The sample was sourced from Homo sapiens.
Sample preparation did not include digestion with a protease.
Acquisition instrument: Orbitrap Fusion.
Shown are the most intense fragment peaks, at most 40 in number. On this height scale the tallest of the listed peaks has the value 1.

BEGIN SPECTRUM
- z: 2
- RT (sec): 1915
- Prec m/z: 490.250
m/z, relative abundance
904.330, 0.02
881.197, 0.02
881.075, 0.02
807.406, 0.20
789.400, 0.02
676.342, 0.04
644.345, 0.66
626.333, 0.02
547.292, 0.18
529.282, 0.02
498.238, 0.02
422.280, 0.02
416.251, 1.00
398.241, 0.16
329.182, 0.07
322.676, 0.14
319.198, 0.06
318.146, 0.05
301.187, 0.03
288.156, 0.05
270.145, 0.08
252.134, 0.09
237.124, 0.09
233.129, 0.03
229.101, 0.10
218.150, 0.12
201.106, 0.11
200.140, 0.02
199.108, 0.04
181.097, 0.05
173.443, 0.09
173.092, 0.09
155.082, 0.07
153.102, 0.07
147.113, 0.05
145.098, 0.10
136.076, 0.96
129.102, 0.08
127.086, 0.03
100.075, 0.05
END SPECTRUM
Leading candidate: ATYPMPTAK
Certainty: 0.99
Modified residues: none | Theoretical neutral mass: 978.4845 Da | Share of listed intensity explained: 88% | From protein: Ankyrin repeat domain-containing protein 17 (ANKRD17, O75179) | Organism: Homo sapiens | Measured neutral mass: 978.485 Da | Order taken from the database: A1-T2
Assigned peaks: y1-H2O = 129.102, Imm-Y = 136.076, a2 = 145.098, y1 = 147.113, b2-H2O = 155.082, b2 = 173.092, int PT-H2O = 181.097, int PT = 199.108, y2-H2O = 200.140, int PM-CO = 201.106, y2 = 218.150, int PM = 229.101, int PTA-H2O = 252.134, int PTA = 270.145, y3-H2O = 301.187, b3-H2O = 318.146, y3 = 319.198, y6^2 = 322.676, y4-H2O = 398.241, y4 = 416.251, int PMPTA = 498.238, y5-H2O = 529.282, y5 = 547.292, y6-H2O = 626.333, y6 = 644.345, y7-H2O = 789.400, y7 = 807.406